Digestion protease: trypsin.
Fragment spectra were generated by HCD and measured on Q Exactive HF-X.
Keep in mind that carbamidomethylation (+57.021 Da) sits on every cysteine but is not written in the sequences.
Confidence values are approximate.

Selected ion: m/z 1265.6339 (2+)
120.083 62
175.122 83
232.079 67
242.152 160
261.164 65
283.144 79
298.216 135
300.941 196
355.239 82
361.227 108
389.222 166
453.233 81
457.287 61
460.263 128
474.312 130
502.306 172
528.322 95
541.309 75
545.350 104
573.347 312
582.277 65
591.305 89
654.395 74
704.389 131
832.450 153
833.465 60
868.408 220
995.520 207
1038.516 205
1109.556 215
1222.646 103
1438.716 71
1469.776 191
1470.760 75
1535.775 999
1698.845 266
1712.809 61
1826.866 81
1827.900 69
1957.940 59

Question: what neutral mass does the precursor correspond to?
2529.253 Da = 2 × (m/z − 1.00728).

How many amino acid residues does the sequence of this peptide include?
It has 23 residues.

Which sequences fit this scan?
AGLFLAMQYPSEIAGITNAEFMR
Match confidence: strong
Other possibilities: -

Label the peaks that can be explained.
y1 at 175.122 | y3 at 453.233 | y4 at 582.277 | y7 at 868.408 | y9 at 1038.516 | y10 at 1109.556 | y11 at 1222.646 | y13 at 1438.716 | y14 at 1535.775 | y15 at 1698.845 | y17 at 1957.940 | b3 at 242.152 | b4 at 389.222 | b5 at 502.306 | b6 at 573.347 | b7 at 704.389 | b8 at 832.450 | b9 at 995.520 | a4 at 361.227 | a5 at 474.312 | a6 at 545.350 | LF internal at 261.164 | IAGI internal at 355.239 | immonium F at 120.083

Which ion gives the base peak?
The peak at m/z 1535.775 belongs to y14, i.e. the last 14 residues (PSEIAGITNAEFMR), charge 1+.